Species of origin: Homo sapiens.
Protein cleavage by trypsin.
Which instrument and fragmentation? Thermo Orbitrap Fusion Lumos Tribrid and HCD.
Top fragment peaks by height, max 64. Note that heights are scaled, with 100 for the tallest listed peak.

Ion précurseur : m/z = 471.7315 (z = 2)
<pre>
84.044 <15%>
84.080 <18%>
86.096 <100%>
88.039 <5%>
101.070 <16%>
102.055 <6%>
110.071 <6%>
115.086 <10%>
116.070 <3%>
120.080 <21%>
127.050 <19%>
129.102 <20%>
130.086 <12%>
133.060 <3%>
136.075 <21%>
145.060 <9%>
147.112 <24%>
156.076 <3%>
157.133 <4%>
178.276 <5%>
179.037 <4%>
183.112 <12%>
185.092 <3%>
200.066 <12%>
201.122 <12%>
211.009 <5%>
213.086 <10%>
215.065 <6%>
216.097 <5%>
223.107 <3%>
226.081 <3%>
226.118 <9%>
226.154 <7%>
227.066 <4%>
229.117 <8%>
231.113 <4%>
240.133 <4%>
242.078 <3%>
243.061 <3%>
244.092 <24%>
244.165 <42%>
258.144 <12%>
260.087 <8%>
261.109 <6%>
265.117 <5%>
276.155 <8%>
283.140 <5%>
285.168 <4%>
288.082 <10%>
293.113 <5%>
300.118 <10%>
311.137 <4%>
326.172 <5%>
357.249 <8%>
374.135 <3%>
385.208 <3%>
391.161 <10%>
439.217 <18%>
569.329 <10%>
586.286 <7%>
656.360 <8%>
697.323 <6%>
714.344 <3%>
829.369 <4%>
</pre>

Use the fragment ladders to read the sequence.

With m/z 471.7315 and charge 2+, the precursor has a neutral mass of 941.448 Da.

Starting from water plus a proton (19.018), the y series reads from the C-terminus:
y1 147.112: +128.094 = K
y2 276.155: +129.043 = E
y3 439.217: +163.062 = Y
y4 586.286: +147.069 = F
y5 714.344: +128.058 = Q
y6 829.369: +115.025 = D
End of the y ladder to MH+: 113.09 = L/I

LDQFYEK matches; calculated mass 941.449 Da. Telling L from I takes more than these masses.

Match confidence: 99%
Ion assignments: [(84.044, "imm E-H2O"), (84.080, "imm K-NH3"), (86.096, "imm L/I"), (88.039, "imm D"), (101.070, "imm Q"), (102.055, "imm E"), (120.080, "imm F"), (129.102, "y1-H2O"), (130.086, "y1-NH3"), (136.075, "imm Y"), (147.112, "y1"), (201.122, "a2"), (229.117, "b2"), (258.144, "y2-H2O"), (276.155, "y2"), (391.161, "int DQF"), (439.217, "y3"), (586.286, "y4"), (697.323, "y5-NH3"), (714.344, "y5"), (829.369, "y6")]